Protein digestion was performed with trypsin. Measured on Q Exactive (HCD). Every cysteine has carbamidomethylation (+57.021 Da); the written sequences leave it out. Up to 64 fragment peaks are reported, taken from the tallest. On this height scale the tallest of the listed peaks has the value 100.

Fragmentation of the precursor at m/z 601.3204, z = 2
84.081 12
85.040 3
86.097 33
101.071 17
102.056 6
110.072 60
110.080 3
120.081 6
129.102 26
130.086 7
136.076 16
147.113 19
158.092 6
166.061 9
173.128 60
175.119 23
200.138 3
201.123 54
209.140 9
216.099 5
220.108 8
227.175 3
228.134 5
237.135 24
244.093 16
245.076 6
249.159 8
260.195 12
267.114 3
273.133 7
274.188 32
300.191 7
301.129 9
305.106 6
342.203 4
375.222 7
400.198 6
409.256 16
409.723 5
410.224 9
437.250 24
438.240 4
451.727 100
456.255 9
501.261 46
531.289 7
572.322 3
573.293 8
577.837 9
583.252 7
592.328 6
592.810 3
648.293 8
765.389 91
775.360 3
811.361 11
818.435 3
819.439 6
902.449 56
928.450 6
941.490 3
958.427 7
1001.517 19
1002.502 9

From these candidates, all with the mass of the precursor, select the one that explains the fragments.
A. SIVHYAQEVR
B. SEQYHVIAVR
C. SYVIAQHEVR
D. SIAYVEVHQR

Best fit: A

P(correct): 0.99
What each peak is:
m/z 86.10: imm(L/I)
m/z 101.07: imm(Q)
m/z 102.06: imm(E)
m/z 110.07: imm(H)
m/z 136.08: imm(Y)
m/z 158.09: y1-NH3+
m/z 173.13: a2+
m/z 175.12: y1+
m/z 201.12: b2+
m/z 209.14: int VH-CO
m/z 237.14: int VH
m/z 273.13: int HY-CO
m/z 274.19: y2+
m/z 300.19: b3+
m/z 301.13: int HY
m/z 400.20: int VHY
m/z 409.26: a4+
m/z 437.25: b4+
m/z 451.73: y7++
m/z 501.26: y8++
m/z 531.29: y4+
m/z 592.81: precursor-NH3++
m/z 765.39: y6+
m/z 902.45: y7+
m/z 928.45: b8+
m/z 1001.52: y8+